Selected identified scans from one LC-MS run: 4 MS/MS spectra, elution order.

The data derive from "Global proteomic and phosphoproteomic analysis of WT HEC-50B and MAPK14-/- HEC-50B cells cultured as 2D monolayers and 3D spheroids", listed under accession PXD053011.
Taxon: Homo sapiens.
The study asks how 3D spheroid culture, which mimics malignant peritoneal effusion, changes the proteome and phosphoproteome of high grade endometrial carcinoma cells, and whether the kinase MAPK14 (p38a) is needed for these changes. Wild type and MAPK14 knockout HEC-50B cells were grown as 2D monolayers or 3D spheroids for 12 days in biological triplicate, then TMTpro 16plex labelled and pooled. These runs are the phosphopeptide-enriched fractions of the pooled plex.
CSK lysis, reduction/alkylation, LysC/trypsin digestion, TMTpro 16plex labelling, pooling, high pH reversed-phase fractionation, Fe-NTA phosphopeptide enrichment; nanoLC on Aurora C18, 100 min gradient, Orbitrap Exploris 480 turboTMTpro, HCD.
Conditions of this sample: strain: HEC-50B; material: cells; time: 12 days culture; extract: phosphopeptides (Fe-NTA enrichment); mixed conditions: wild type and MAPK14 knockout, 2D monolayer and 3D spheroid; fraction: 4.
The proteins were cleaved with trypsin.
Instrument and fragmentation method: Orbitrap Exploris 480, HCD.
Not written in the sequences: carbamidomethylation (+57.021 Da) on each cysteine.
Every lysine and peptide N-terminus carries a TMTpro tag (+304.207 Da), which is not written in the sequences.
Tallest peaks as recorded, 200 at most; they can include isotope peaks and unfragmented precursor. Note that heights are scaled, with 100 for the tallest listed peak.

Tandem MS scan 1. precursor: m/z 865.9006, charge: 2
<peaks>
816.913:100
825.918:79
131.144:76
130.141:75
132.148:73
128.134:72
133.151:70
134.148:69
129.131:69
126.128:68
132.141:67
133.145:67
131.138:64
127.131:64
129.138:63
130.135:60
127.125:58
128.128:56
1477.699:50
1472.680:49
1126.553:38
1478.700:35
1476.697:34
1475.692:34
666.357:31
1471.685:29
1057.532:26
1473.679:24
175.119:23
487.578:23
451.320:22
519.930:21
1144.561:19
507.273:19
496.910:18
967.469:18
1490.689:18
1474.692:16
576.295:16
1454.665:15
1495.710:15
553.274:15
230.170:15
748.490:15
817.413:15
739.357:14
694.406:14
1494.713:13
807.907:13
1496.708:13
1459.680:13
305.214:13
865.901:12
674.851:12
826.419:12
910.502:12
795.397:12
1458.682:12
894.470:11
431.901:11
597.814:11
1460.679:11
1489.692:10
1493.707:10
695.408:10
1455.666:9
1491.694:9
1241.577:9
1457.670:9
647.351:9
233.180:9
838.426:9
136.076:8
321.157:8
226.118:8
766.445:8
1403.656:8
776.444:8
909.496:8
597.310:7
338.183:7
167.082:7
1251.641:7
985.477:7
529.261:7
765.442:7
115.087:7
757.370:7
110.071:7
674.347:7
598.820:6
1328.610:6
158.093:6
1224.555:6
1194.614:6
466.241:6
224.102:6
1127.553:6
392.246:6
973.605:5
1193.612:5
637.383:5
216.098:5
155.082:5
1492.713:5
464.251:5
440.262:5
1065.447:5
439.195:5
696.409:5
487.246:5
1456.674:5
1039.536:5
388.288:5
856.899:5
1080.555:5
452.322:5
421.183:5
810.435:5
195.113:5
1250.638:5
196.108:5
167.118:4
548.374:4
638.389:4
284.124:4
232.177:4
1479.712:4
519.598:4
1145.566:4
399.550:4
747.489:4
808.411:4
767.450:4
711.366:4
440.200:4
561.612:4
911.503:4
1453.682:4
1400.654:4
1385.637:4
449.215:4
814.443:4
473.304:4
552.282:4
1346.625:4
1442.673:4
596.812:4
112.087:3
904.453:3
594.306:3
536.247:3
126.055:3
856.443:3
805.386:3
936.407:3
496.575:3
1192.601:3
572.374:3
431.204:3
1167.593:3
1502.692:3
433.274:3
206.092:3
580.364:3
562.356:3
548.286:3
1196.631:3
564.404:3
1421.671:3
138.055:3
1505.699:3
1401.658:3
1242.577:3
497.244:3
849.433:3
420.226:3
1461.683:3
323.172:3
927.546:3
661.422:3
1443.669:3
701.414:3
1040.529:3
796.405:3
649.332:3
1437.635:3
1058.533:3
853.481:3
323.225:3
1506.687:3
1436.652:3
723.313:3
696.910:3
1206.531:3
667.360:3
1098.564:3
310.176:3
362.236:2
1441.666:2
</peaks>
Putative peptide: SDS[Phospho]YVELSQYR (very high, 99%)
Elemental formula: C66[13C]7H113N16[15N]2O28P | Calculated monoisotopic mass: 1729.7885 Da | Bonds covered: 10 of 10 | From protein: Nuclear cap-binding protein subunit 2 (NCBP2, P52298) | Location: 11-21 | Precursor neutral mass: 1729.787 Da
Fragment matches:
* 112.09 = immonium R-NH3
* 126.13 = reporter
* 127.13 = reporter
* 127.13 = reporter
* 128.13 = reporter
* 128.13 = reporter
* 129.13 = reporter
* 129.14 = reporter
* 130.14 = reporter
* 130.14 = reporter
* 131.14 = reporter
* 131.14 = reporter
* 132.14 = reporter
* 132.15 = reporter
* 133.15 = reporter
* 133.15 = reporter
* 134.15 = reporter
* 136.08 = immonium Y
* 158.09 = y1-NH3
* 175.12 = y1
* 305.21 = intact tag
* 321.16 = y2-NH3
* 338.18 = y2
* 392.25 = b1
* 449.22 = y3-NH3
* 466.24 = y3
* 507.27 = b2
* 536.25 = y4-NH3
* 553.27 = y4
* 576.30 = b3-H3PO4
* 649.33 = y5-NH3
* 666.36 = y5
* 667.36 = y5 iso1
* 739.36 = b4-H3PO4
* 795.40 = y6
* 796.41 = y6 iso1
* 816.91 = precursor-H3PO4++
* 817.41 = precursor-H3PO4++ iso1
* 838.43 = b5-H3PO4
* 856.90 = precursor-H2O++
* 865.90 = precursor++
* 894.47 = y7
* 936.41 = b5
* 967.47 = b6-H3PO4
* 1057.53 = y8
* 1058.53 = y8 iso1
* 1065.45 = b6
* 1080.56 = b7-H3PO4
* 1126.55 = y9-H3PO4
* 1127.55 = y9-H3PO4 iso1
* 1167.59 = b8-H3PO4
* 1241.58 = y10-H3PO4
* 1242.58 = y10-H3PO4 iso1

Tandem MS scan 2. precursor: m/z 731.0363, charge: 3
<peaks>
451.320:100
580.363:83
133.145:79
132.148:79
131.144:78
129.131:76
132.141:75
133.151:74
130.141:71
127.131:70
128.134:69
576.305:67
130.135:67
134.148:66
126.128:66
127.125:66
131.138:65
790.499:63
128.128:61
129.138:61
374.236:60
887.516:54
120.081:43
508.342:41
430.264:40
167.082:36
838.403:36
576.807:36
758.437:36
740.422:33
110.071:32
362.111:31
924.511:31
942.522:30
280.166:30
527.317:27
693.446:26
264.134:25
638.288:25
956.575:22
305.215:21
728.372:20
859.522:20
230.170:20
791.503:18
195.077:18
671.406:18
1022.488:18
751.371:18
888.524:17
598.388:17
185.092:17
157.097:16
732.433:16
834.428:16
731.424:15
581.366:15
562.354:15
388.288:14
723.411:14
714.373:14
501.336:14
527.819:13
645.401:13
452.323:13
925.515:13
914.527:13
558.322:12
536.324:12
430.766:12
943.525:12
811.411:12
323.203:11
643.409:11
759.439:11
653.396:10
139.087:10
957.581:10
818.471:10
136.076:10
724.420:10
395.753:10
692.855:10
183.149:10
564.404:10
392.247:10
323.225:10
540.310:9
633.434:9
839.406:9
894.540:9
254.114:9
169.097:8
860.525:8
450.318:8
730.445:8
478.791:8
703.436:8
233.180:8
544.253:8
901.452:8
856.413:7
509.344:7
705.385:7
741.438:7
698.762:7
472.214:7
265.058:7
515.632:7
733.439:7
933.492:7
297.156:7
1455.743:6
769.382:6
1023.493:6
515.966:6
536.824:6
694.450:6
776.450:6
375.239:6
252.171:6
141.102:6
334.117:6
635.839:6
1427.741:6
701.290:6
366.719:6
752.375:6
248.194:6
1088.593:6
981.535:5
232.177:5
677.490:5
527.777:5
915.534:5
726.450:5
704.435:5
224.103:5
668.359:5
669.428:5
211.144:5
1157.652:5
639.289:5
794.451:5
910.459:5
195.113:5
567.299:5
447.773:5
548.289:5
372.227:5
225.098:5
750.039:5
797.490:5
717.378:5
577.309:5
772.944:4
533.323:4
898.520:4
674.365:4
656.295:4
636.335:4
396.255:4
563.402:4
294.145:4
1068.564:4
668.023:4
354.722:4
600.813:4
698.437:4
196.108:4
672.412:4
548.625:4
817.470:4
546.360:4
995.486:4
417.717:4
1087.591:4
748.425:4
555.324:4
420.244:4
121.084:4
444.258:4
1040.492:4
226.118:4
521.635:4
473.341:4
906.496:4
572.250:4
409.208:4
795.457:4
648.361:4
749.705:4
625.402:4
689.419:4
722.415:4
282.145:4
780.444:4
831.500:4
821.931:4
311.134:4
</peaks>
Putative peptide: S[Phospho]PSLSPSPPS[Phospho]PLEK (very high, 98%)
Elemental formula: C79[13C]14H155N17[15N]4O34P2 | Calculated monoisotopic mass: 2190.0872 Da | Bonds covered: 10 of 13 | From protein: Microtubule-associated protein 1B (MAP1B, P46821) | Location: 1256-1269 | Precursor neutral mass: 2190.087 Da
Fragment matches:
* 126.13 = reporter
* 127.13 = reporter
* 127.13 = reporter
* 128.13 = reporter
* 128.13 = reporter
* 129.13 = reporter
* 129.14 = reporter
* 130.14 = reporter
* 130.14 = reporter
* 131.14 = reporter
* 131.14 = reporter
* 132.14 = reporter
* 132.15 = reporter
* 133.15 = reporter
* 133.15 = reporter
* 134.15 = reporter
* 157.10 = int PS-CO
* 167.08 = int PS-H2O
* 183.15 = int PL-CO
* 185.09 = int PS
* 195.11 = int PP
* 211.14 = int PL
* 264.13 = int PSP-H2O
* 265.06 = int PS[Phospho]
* 282.15 = int PSP
* 305.22 = intact tag
* 362.11 = int PPS[Phospho]
* 395.75 = y4++
* 396.26 = y4++ iso1
* 430.26 = y5-H3PO4++
* 430.77 = y5-H3PO4++ iso1
* 451.32 = y1
* 452.32 = y1 iso1
* 472.21 = b1
* 478.79 = y6-H3PO4++
* 527.32 = y7-H3PO4++
* 527.78 = y6++
* 527.82 = y7-H3PO4++ iso1
* 558.32 = b3-H3PO4
* 562.35 = y2-H2O
* 567.30 = y7-H2O++
* 572.25 = int PPS[Phospho]PL
* 576.31 = y7++
* 576.81 = y7++ iso1
* 577.31 = y7++ iso2
* 580.36 = y2
* 581.37 = y2 iso1
* 638.29 = b3-H2O
* 639.29 = b3-H2O iso1
* 656.30 = b3
* 671.41 = b4-H3PO4
* 672.41 = b4-H3PO4 iso1
* 693.45 = y3
* 694.45 = y3 iso1
* 701.29 = int PPS[Phospho]PLE
* 751.37 = b4-H2O
* 752.38 = b4-H2O iso1
* 758.44 = b5-H3PO4
* 759.44 = b5-H3PO4 iso1
* 769.38 = b4
* 790.50 = y4
* 791.50 = y4 iso1
* 838.40 = b5-H2O
* 839.41 = b5-H2O iso1
* 856.41 = b5
* 859.52 = y5-H3PO4
* 860.53 = y5-H3PO4 iso1
* 942.52 = b7-H3PO4
* 943.53 = b7-H3PO4 iso1
* 956.58 = y6-H3PO4
* 957.58 = y6-H3PO4 iso1
* 1022.49 = b7-H2O
* 1023.49 = b7-H2O iso1
* 1040.49 = b7

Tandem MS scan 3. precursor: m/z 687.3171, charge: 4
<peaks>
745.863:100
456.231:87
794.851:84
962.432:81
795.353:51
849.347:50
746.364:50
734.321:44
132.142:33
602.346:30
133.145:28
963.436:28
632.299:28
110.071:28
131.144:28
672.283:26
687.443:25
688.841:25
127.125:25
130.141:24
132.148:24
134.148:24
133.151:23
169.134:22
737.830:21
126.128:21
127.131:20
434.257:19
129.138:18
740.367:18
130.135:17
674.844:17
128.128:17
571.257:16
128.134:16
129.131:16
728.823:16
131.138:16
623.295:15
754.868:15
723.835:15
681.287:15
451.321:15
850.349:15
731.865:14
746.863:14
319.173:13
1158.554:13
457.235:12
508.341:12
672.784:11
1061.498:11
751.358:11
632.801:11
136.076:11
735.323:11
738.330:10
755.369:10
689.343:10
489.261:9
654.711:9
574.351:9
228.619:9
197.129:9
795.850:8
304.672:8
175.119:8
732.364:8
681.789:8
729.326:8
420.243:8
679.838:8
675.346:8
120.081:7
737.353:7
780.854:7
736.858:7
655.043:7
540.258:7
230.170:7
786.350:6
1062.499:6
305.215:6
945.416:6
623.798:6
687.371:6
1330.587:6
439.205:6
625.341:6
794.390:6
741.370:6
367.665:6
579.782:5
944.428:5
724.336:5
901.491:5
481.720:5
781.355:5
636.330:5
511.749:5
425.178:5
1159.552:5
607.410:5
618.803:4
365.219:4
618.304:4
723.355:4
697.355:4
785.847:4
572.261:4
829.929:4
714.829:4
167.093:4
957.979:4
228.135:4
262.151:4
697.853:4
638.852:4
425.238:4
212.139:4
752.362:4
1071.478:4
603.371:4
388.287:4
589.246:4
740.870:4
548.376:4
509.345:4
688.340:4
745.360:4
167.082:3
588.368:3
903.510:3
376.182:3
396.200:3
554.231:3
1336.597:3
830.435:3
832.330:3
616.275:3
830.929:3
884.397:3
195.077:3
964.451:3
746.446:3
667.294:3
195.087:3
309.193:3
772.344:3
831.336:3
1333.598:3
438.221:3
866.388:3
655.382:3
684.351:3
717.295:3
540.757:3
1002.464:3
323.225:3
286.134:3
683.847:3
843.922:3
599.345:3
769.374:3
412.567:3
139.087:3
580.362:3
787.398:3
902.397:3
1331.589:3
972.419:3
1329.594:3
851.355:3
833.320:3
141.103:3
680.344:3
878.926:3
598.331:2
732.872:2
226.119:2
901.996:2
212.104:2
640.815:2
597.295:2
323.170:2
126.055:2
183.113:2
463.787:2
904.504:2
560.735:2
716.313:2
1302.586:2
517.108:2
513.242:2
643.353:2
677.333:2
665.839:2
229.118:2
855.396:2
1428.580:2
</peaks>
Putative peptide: DS[Phospho]FDDRGPSLNPVLDYDHGSR (very high, 99%)
Elemental formula: C108[13C]7H174N31[15N]2O43P | Calculated monoisotopic mass: 2745.2356 Da | Bonds covered: 17 of 20 | From protein: Matrin-3 (MATR3, P43243) | Location: 187-207 | Precursor neutral mass: 2745.239 Da
Fragment matches:
* 110.07 = immonium H
* 120.08 = immonium F
* 126.13 = reporter
* 127.13 = reporter
* 127.13 = reporter
* 128.13 = reporter
* 128.13 = reporter
* 129.13 = reporter
* 129.14 = reporter
* 130.14 = reporter
* 130.14 = reporter
* 131.14 = reporter
* 131.14 = reporter
* 132.14 = reporter
* 132.15 = reporter
* 133.15 = reporter
* 133.15 = reporter
* 134.15 = reporter
* 136.08 = immonium Y
* 167.09 = int HG-CO
* 169.13 = int PV-CO
* 175.12 = y1
* 195.09 = int HG
* 197.13 = int PV
* 212.10 = int NP
* 228.14 = int LN
* 228.62 = y4++
* 229.12 = int LD
* 262.15 = y2
* 286.13 = y5++
* 305.22 = intact tag
* 319.17 = y3
* 367.67 = y6++
* 420.24 = b1
* 425.18 = y7++
* 425.24 = int PVLD
* 438.22 = y4-H2O
* 439.21 = y4-NH3
* 456.23 = y4
* 457.24 = y4 iso1
* 481.72 = y8++
* 489.26 = b2-H3PO4
* 511.75 = b6-H3PO4++
* 540.26 = b7-H3PO4++
* 540.76 = y19++++
* 554.23 = y5-NH3
* 560.74 = b6++
* 571.26 = y5
* 572.26 = y5 iso1
* 579.78 = y10++
* 589.25 = b7++
* 632.30 = b9-H3PO4++
* 632.80 = b9-H3PO4++ iso1
* 636.33 = b3-H3PO4
* 672.28 = b9-H2O++
* 672.78 = b9-H2O++ iso1
* 681.29 = b9++
* 681.79 = b9++ iso1
* 716.31 = y6-H2O
* 717.30 = y6-NH3
* 728.82 = b10-H2O++
* 729.33 = b10-H2O++ iso1
* 736.86 = y13++
* 737.83 = b10++
* 738.33 = b10++ iso1
* 745.86 = b11-H3PO4++
* 746.36 = b11-H3PO4++ iso1
* 746.86 = b11-H3PO4++ iso2
* 751.36 = b4-H3PO4
* 752.36 = b4-H3PO4 iso1
* 785.85 = b11-H2O++
* 786.35 = b11-H2O++ iso1
* 794.39 = b12-H3PO4++
* 794.85 = b11++
* 795.35 = b11++ iso1
* 795.85 = b11++ iso2
* 832.33 = y7-NH3
* 843.92 = b13-H3PO4++
* 866.39 = b5-H3PO4
* 884.40 = b13-NH3++
* 944.43 = y8-H2O
* 945.42 = y8-NH3
* 957.98 = b15-H3PO4++
* 962.43 = y8
* 963.44 = y8 iso1
* 1061.50 = y9
* 1062.50 = y9 iso1
* 1158.55 = y10
* 1159.55 = y10 iso1

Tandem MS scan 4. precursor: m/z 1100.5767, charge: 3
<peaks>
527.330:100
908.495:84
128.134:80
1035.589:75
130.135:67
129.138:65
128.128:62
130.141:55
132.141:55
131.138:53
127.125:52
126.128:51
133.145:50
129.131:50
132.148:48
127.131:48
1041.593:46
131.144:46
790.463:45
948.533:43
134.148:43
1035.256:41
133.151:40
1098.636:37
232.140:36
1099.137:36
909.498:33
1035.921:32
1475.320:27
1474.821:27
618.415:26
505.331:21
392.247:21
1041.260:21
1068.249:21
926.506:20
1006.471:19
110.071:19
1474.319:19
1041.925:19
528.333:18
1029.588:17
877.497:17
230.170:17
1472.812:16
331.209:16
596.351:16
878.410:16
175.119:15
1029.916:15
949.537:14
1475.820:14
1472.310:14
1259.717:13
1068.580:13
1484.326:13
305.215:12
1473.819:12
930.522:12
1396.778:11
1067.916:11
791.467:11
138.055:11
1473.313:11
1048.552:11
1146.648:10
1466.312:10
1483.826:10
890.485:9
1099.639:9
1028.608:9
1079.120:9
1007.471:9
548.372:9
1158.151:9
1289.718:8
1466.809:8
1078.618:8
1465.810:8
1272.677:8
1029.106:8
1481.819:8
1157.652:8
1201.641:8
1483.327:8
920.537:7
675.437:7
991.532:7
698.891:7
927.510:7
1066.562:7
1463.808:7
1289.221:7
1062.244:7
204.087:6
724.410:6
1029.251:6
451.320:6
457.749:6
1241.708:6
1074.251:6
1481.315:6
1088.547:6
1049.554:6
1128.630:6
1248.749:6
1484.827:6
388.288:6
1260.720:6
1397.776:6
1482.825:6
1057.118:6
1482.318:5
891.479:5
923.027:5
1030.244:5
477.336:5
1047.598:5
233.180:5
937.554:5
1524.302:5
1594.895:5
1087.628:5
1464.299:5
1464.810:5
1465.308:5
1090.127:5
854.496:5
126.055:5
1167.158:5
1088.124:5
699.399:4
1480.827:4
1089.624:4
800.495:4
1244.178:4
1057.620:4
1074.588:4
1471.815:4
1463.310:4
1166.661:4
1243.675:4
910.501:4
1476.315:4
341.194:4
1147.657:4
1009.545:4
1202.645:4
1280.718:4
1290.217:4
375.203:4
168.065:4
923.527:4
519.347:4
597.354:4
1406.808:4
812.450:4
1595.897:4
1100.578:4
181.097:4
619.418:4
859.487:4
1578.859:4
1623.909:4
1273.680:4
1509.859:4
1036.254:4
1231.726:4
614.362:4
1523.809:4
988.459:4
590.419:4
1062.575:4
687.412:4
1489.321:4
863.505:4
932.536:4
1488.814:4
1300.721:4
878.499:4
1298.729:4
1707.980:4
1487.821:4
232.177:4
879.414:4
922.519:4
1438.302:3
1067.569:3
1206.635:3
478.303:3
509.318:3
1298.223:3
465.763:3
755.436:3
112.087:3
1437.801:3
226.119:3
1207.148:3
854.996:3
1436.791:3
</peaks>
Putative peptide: SLLGDSAPTLHLNKGT[Phospho]PSQS[Phospho]PVVGR (very high, 98%)
Elemental formula: C125[13C]14H235N35[15N]4O48P2 | Calculated monoisotopic mass: 3298.6973 Da | Bonds covered: 18 of 24 | From protein: Arf-GAP domain and FG repeat-containing protein 1 (AGFG1, P52594) | Location: 162-186 | Precursor neutral mass: 3298.708 Da
Fragment matches:
* 110.07 = immonium H
* 112.09 = immonium R-NH3
* 126.13 = reporter
* 127.13 = reporter
* 127.13 = reporter
* 128.13 = reporter
* 128.13 = reporter
* 129.13 = reporter
* 129.14 = reporter
* 130.14 = reporter
* 130.14 = reporter
* 131.14 = reporter
* 131.14 = reporter
* 132.14 = reporter
* 132.15 = reporter
* 133.15 = reporter
* 133.15 = reporter
* 134.15 = reporter
* 175.12 = y1
* 232.14 = y2
* 305.22 = intact tag
* 331.21 = y3
* 392.25 = b1
* 477.34 = a2
* 505.33 = b2
* 527.33 = y5
* 528.33 = y5 iso1
* 590.42 = a3
* 596.35 = y6-H3PO4
* 597.35 = y6-H3PO4 iso1
* 618.42 = b3
* 619.42 = b3 iso1
* 675.44 = b4
* 698.89 = b11++
* 699.40 = b11++ iso1
* 724.41 = y7-H3PO4
* 755.44 = b12++
* 790.46 = b5
* 791.47 = b5 iso1
* 812.45 = b13++
* 859.49 = b6-H2O
* 877.50 = b6
* 878.50 = b6 iso1
* 908.50 = y9-H3PO4
* 909.50 = y9-H3PO4 iso1
* 910.50 = y9-H3PO4 iso2
* 920.54 = a7
* 930.52 = b7-H2O
* 948.53 = b7
* 949.54 = b7 iso1
* 988.46 = y9-H2O
* 1006.47 = y9
* 1007.47 = y9 iso1
* 1028.61 = b14++
* 1029.11 = b14++ iso1
* 1057.12 = b15++
* 1057.62 = b15++ iso1
* 1067.92 = precursor-H3PO4+++
* 1068.25 = precursor-H3PO4+++ iso1
* 1068.58 = precursor-H3PO4+++ iso2
* 1098.64 = b16-H3PO4++
* 1099.14 = b16-H3PO4++ iso1
* 1099.64 = b16-H3PO4++ iso2
* 1100.58 = precursor+++
* 1128.63 = b9-H2O
* 1206.64 = y20-H3PO4++
* 1231.73 = a10
* 1241.71 = b10-H2O
* 1259.72 = b10
* 1260.72 = b10 iso1
* 1396.78 = b11
* 1397.78 = b11 iso1
* 1509.86 = b12
* 1623.91 = b13